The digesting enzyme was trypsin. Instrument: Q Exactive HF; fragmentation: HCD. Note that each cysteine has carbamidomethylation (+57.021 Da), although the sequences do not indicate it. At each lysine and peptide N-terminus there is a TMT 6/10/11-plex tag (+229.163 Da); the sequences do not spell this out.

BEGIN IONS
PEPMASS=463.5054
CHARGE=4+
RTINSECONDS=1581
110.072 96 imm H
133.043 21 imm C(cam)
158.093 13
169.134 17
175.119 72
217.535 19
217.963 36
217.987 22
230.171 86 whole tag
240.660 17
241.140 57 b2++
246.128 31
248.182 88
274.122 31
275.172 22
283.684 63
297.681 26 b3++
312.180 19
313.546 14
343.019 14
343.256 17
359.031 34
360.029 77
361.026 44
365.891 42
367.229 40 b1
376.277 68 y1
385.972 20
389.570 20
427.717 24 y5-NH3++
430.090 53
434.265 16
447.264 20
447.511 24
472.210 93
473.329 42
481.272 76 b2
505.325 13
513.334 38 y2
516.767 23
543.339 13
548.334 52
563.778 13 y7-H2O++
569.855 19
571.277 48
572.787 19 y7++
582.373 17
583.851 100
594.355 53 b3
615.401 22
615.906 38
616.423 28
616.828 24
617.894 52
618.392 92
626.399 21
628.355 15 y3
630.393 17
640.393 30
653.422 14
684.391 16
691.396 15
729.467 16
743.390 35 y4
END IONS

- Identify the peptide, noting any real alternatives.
  * HNIICLQN[Deamidated]DHK (confident, 98%)

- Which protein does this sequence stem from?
  26S proteasome non-ATPase regulatory subunit 9 (Psmd9, Q9WTV5), residues 77 to 87.

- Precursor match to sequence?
  Calc. m/z 463.5041, error +2.7 ppm.

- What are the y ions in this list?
  y1, y2, y3, y4 and y7.